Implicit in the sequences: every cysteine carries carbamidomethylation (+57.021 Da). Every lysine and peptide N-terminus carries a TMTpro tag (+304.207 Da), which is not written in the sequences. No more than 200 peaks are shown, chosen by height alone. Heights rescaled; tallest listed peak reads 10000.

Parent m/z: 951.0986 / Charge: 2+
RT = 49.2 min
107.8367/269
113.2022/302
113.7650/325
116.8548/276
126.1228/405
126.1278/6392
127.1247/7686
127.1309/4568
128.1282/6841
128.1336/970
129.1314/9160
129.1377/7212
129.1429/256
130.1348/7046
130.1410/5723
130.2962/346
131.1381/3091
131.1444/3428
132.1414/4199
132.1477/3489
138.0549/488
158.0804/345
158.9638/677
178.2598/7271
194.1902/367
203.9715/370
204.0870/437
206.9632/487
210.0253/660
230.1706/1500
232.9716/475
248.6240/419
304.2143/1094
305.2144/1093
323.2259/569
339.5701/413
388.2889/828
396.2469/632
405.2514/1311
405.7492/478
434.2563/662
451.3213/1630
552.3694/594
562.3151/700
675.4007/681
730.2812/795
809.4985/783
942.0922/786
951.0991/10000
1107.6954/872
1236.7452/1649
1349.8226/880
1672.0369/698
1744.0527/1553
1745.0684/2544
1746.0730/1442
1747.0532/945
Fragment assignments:
451.3213 y1 +K
552.3694 y2 +T
434.2563 b1 +E
562.3151 b2 +Q
675.4007 b3 +L
1107.6954 b4 +K
1236.7452 b5 +E
1349.8226 b6 +L
942.0922 precursor-18^2
951.0991 precursor^2
305.2144 intact tag
126.1228 reporter ion
126.1278 reporter ion
127.1247 reporter ion
127.1309 reporter ion
128.1282 reporter ion
128.1336 reporter ion
129.1314 reporter ion
129.1377 reporter ion
129.1429 reporter ion
130.1348 reporter ion
130.1410 reporter ion
131.1381 reporter ion
131.1444 reporter ion
132.1414 reporter ion
132.1477 reporter ion
Plausible peptides:
1. EQLKELTK, 0.99
Modified residues: only the fixed ones
Theoretical neutral mass: 1900.1815 Da
Error: +0.6 ppm
Share of listed intensity explained: 76%
Bonds covered: 7 of 7
Organism: Mus musculus

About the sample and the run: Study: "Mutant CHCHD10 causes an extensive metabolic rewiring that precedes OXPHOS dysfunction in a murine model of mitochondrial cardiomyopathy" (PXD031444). Source species: Mus musculus. Recorded for this sample: material: heart. Proteins were proteolysed with trypsin. Mass spectrometer Orbitrap Fusion Lumos, fragmentation HCD.